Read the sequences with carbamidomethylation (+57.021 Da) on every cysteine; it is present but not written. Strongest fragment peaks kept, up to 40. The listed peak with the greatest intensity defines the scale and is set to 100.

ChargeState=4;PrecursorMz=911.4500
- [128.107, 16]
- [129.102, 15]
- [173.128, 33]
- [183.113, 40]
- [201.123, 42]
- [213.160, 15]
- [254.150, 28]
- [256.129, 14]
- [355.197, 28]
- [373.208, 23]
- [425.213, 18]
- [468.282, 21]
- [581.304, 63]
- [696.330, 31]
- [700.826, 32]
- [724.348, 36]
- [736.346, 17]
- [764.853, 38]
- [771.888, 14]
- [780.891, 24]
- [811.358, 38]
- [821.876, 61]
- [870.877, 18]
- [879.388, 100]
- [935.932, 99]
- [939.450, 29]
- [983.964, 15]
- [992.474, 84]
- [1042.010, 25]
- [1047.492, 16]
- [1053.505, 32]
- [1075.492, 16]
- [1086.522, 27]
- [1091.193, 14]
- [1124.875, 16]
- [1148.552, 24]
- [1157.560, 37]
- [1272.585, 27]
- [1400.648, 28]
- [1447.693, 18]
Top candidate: VTATIESNSGKTEELVLLDNGAGADAFKDDGVYSR
Confidence in the match: almost certain
Molecular formula: C155H248N42O59
Theoretical neutral mass: 3641.7697 Da
Error: +0.3 ppm
Share of listed intensity explained: 87%
Residues whose order the peaks leave open: V1-T2, A3-T4, I5-E14, G23-A24, G31-V32, Y33-R35
Assignments:
mz,ion
173.128,a2
183.113,b2-H2O
201.123,b2
213.160,int LV
254.150,b3-H2O
355.197,b4-H2O
373.208,b4
425.213,y3
468.282,b5-H2O
581.304,y5
696.330,y6
700.826,y13²⁺
724.348,b14²⁺
736.346,y14²⁺
764.853,y15²⁺
771.888,b15-H2O²⁺
780.891,b15²⁺
811.358,y7
821.876,y16²⁺
870.877,y17-NH3²⁺
879.388,y17²⁺
935.932,y18²⁺
939.450,y8
983.964,y19-NH3²⁺
992.474,y19²⁺
1042.010,y20²⁺
1086.522,y9
1157.560,y10
1272.585,y11
1400.648,y13
1447.693,b14

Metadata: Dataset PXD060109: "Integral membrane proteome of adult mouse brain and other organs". The sample analysed here came from Mus musculus. Sample details: genotype: wild type; material: intestine; extract: integral membrane fraction (carbonate-extracted); time: adult. The peptides result from digestion with trypsin.